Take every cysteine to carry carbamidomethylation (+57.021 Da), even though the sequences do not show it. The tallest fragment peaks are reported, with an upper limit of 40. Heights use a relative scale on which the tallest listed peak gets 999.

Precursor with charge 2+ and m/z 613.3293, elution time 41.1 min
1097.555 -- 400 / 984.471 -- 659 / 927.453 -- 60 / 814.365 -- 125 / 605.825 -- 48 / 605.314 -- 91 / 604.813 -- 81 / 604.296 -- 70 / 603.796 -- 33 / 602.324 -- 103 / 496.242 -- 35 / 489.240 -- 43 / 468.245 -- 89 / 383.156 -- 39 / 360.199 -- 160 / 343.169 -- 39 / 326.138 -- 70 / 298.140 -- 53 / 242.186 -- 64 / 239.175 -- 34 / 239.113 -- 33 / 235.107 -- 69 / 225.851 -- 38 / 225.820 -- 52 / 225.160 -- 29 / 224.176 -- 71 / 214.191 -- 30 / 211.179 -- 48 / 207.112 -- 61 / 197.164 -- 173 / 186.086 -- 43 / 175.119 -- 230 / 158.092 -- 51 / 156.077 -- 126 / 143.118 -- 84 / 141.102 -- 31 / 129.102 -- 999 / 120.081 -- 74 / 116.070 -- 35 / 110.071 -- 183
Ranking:
1. KLGIN[Ammonia-loss]DIEGQR (confidence 75%)
Marked peaks: 158.092 (y1-NH3) | 175.119 (y1) | 186.086 (internal-GQ) | 214.191 (a2) | 224.176 (b2-H2O) | 225.160 (b2-NH3) | 242.186 (b2) | 343.169 (y3-NH3) | 360.199 (y3) | 383.156 (internal-GIN[Ammonia-loss]D) | 489.240 (y4) | 602.324 (y5) | 604.813 (precursor-NH3(2+)) | 605.314 (precursor-NH3(2+) 13C) | 814.365 (y7) | 927.453 (y8) | 984.471 (y9) | 1097.555 (y10)

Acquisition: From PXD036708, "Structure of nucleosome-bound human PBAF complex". The sample analysed here came from Homo sapiens. Structural study of the recombinant 13-subunit human PBAF chromatin remodeling complex bound to an in vitro acetylated nucleosome in the ADP-BeF3 state. Cross-linking mass spectrometry of the PBAF-nucleosome complex supported cryo-EM model building; the three runs are repeat injections of one cross-linked sample. Cleaved with trypsin. Note that the data were acquired on Q Exactive with HCD fragmentation.